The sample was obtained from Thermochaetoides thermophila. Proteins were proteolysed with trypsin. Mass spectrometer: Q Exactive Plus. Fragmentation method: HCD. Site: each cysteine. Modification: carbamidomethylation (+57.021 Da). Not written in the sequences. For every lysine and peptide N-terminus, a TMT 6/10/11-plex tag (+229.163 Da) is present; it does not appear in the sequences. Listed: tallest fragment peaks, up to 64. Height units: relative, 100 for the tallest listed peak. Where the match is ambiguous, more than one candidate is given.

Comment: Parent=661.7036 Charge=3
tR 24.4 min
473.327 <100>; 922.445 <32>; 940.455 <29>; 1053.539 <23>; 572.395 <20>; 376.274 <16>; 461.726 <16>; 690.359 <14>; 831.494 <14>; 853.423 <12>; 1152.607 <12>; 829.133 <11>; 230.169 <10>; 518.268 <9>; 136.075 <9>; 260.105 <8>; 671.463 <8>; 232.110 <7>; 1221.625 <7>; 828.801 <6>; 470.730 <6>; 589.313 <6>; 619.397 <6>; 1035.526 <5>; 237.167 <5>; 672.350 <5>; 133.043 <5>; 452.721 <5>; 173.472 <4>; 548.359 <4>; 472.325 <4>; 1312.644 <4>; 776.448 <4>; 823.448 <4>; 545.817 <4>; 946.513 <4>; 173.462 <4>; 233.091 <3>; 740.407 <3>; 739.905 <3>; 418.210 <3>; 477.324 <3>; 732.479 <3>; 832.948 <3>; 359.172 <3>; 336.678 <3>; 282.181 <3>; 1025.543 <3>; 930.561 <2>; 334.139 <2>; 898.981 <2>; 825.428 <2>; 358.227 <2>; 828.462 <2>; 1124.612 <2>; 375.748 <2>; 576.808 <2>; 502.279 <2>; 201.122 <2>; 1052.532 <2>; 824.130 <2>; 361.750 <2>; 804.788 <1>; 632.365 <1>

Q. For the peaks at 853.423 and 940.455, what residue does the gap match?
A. Observed difference: 87.032. Matching residue: serine (S). Residue mass: 87.032.

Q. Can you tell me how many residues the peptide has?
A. Residues: 14.

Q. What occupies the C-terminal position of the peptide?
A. Lysine, K.

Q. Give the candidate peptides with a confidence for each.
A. QSGSTYSLVCVVPK
Certainty: 0.99
Alternatives: -

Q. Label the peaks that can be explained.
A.
| m/z | ion |
|---|---|
| 376.274 | y1 |
| 473.327 | y2 |
| 237.167 | y2²⁺ |
| 572.395 | y3 |
| 671.463 | y4 |
| 831.494 | y5 |
| 930.561 | y6 |
| 358.227 | b1 |
| 502.279 | b3 |
| 589.313 | b4 |
| 690.359 | b5 |
| 853.423 | b6 |
| 940.455 | b7 |
| 1053.539 | b8 |
| 1152.607 | b9 |
| 1312.644 | b10 |
| 672.350 | b5-H2O |
| 922.445 | b7-H2O |
| 1035.526 | b8-H2O |
| 825.428 | a6 |
| 1025.543 | a8 |
| 1124.612 | a9 |
| 201.122 | int(SL) |
| 232.110 | int(VC-CO) |
| 260.105 | int(VC) |
| 359.172 | int(VCV) |
| 133.043 | immonium C(cam) |
| 136.075 | immonium Y |
| 230.169 | tag ion |